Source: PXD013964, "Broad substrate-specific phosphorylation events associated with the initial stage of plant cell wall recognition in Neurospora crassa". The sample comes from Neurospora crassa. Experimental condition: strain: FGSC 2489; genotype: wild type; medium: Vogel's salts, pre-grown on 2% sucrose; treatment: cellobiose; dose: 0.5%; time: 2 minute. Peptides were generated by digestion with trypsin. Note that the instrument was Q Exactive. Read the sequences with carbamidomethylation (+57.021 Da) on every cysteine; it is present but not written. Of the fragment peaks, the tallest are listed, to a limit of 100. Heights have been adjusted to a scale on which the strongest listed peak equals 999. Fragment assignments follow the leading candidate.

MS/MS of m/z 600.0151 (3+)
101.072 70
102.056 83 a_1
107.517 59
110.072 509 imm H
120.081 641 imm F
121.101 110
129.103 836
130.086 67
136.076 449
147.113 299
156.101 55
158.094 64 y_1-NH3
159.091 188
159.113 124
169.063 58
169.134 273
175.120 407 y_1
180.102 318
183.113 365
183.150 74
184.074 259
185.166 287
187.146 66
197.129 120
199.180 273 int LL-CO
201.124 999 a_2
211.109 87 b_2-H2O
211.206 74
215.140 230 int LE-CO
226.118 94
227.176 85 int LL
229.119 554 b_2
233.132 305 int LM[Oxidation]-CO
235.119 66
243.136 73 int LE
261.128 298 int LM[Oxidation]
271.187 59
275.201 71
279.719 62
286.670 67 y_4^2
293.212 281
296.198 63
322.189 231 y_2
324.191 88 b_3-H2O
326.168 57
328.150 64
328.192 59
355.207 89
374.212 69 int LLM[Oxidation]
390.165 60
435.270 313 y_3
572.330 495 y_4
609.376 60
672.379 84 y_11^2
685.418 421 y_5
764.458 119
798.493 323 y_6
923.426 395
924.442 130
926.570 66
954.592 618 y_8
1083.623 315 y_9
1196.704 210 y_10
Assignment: EVLLM[Oxidation]LEGVLLHIFR (firm, 99%)
Modifications: oxidation on M5 | Calculated monoisotopic mass: 1797.0223 Da | Share of listed intensity explained: 57% | Bond coverage: 11 of 14 | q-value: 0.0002 | Measured neutral mass: 1797.023 Da | Residues whose order the peaks leave open: E1-V2, G8-V9